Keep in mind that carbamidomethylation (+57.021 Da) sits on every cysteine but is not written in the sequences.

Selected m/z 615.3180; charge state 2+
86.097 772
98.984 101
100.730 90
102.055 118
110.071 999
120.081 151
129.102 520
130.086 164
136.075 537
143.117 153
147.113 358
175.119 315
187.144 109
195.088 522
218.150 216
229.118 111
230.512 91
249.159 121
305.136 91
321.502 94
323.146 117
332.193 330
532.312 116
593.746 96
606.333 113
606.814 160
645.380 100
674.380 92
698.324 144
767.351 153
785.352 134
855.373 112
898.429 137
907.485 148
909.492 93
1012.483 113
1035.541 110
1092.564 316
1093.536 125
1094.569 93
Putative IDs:
1) HGQFDLSINAK (0.99)
Modifications: none
Chemical formula: C54H84N16O17
Calculated mass: 1228.6200 Da
Mass error: +1.1 ppm
Share of listed intensity explained: 66%
Protein match: Imidazoleglycerol-phosphate dehydratase (hisB, A0ABM5M1M5)
Observed mass: 1228.621 Da
Order not shown by the fragments: F4-L6
Interpreted peaks: 110.071 is immonium H | 86.097 is immonium L/I | 195.088 is b2 | 129.102 is y1-18 | 147.113 is y1 | 332.193 is y3 | 1092.564 is y10 | 218.150 is y2 | 130.086 is y1-17 | 767.351 is b7-18 | 120.081 is immonium F | 907.485 is y8 | 698.324 is b6 | 785.352 is b7 | 323.146 is b3 | 532.312 is y5 | 1012.483 is b9 | 229.118 is internal-DL | 1035.541 is y9 | 305.136 is b3-18

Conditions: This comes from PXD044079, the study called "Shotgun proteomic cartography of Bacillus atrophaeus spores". This one is from Bacillus atrophaeus ATCC 9372. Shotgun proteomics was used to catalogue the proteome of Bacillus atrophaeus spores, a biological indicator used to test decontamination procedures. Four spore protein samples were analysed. Experimental condition: strain: ATCC 9372; material: spores; extract: SDS-PAGE single band, trypsin digest. The protein sample was treated with trypsin for digestion. Acquisition was done on Q Exactive HF.